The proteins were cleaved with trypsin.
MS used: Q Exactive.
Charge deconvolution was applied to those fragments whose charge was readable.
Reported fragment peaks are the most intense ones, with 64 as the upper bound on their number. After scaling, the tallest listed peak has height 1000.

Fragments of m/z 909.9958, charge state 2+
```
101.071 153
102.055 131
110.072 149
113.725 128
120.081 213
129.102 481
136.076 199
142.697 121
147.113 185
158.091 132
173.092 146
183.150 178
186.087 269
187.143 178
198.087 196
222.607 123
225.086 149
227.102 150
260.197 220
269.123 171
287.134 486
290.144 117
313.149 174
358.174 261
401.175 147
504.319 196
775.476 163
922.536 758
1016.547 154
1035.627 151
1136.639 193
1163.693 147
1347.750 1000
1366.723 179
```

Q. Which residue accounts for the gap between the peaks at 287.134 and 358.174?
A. Delta = 71.040; match: alanine (A) (residue mass 71.037).

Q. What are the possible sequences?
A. ATNANPSQLFGTLMILK [0.99]

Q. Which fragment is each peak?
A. 101.071 Imm-Q, 120.081 Imm-F, 129.102 y(1)-H2O, 147.113 y(1), 158.091 internal-NA-CO, 173.092 b(2), 186.087 internal-NA, 260.197 y(2), 269.123 b(3)-H2O, 287.134 b(3), 313.149 internal-PSQ, 358.174 b(4), 401.175 internal-TNAN, 504.319 y(4), 775.476 y(7), 922.536 y(8), 1035.627 y(9), 1163.693 y(10), 1347.750 y(12)

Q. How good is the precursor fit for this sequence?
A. Error +3.3 ppm vs. calculated m/z 909.9928.

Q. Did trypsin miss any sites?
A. No site was missed.

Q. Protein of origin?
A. Transformation/transcription domain-associated protein (TRRAP, Q9Y4A5), residues 2260 to 2276.